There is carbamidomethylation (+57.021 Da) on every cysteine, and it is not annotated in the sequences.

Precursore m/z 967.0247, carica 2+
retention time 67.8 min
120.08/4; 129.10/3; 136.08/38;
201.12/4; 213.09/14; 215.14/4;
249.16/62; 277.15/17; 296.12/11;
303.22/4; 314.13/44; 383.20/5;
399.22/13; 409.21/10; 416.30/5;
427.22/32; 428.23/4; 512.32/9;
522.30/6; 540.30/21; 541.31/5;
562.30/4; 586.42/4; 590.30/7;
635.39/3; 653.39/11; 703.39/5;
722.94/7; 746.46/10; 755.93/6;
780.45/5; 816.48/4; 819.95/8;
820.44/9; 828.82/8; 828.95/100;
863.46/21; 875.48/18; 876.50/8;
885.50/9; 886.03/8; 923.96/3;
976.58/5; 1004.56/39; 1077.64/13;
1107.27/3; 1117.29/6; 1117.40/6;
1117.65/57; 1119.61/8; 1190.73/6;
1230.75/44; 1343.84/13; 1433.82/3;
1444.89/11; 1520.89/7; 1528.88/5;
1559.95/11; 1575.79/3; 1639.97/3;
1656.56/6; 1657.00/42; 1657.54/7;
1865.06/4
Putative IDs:
* YLPDTLLLEECGLLRK - strong
Elemental formula: C87H145N21O26S
Calculated monoisotopic mass: 1932.0390 Da
Intensity explained: 45%
From protein: Catechol O-methyltransferase (COMT, P21964)
Residues: 197-212
Organism: Homo sapiens
Order not fixed by the main ion series: P3-E9, E10-L13, R15-K16
What each peak is:
- y1-H2O, 129.10
- imm. Y, 136.08
- a2, 249.16
- b2, 277.15
- int. PDT-H2O, 296.12
- y2, 303.22
- int. PDT, 314.13
- y3, 416.30
- int. LPDT, 427.22
- int. PDTLL, 540.30
- int. PDTLLL, 653.39
- y14-H2O^2+, 819.95
- y14-NH3^2+, 820.44
- y14^2+, 828.95
- y7, 875.48
- y15^2+, 885.50

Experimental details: Species of origin: Homo sapiens. Proteins were cut into peptides with trypsin. Fragmentation used: HCD.